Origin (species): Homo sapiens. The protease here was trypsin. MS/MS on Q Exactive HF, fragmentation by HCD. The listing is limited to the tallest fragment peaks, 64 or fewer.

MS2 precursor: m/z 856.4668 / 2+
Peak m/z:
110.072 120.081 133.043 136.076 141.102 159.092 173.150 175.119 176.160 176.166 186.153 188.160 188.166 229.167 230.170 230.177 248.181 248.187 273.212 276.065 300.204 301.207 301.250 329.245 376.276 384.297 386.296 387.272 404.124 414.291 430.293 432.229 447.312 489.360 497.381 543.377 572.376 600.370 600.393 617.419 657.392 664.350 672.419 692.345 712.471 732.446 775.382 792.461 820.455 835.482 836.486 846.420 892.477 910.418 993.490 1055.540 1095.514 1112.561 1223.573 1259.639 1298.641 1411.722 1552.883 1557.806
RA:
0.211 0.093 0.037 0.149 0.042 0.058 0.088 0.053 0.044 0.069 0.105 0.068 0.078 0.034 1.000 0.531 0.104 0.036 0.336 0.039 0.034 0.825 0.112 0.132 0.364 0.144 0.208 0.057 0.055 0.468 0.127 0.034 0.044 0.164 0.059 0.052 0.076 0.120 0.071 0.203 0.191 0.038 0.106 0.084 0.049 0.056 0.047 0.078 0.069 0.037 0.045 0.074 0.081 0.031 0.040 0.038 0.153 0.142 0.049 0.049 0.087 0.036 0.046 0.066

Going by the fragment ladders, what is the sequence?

The neutral mass calculated from the precursor m/z 856.4668 and charge 2+ is 1710.919 Da.

y series from the C-terminal end, starting value H2O + H+ (19.018):
y1 376.276: +357.258 = K(+229.16)
y2 489.360: +113.084 = L/I
y3 617.419: +128.059 = Q
y4 732.446: +115.027 = D
y5 892.477: +160.031 = C(+57.02)
y6 1055.540: +163.063 = Y
y7 1112.561: +57.021 = G
y8 1298.641: +186.080 = W
y9 1411.722: +113.081 = L/I
Remainder from the last y ion to MH+: 300.20 = A with the terminal +229.16

b-ion series, N-terminus onward, starting at 1.007 (a proton):
b1 301.207: +300.200 = A with the terminal +229.16
b2 414.291: +113.084 = L/I
b3 600.370: +186.079 = W
b4 657.392: +57.022 = G
b5 820.455: +163.063 = Y
b7 1095.514: +275.059 = tentatively C(+57.02) + D, order unknown
b8 1223.573: +128.059 = Q
Subtracting water and the last b ion from MH+: 470.34 = tentatively K(+229.16) + L/I, order unknown

[+229.1629]-AIWGYC[+57.0215]DQLK[+229.1629] matches; calculated mass 1710.917 Da. Caveat: nothing in these steps tells L from I.

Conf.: firm, 99%
Assigned peaks:
- imm(C(cam)), 133.04
- imm(Y), 136.08
- imm(W), 159.09
- tag ion, 230.17
- a1, 273.21
- C[+57.0215]D internal, 276.07
- b1, 301.21
- y1, 376.28
- a2, 386.30
- C[+57.0215]DQ internal, 404.12
- b2, 414.29
- y2, 489.36
- a3, 572.38
- b3, 600.37
- y3-17, 600.39
- y3, 617.42
- b4, 657.39
- y4, 732.45
- a5, 792.46
- b5, 820.46
- y5, 892.48
- y6, 1055.54
- b7, 1095.51
- y7, 1112.56
- b8, 1223.57
- y8, 1298.64
- y9, 1411.72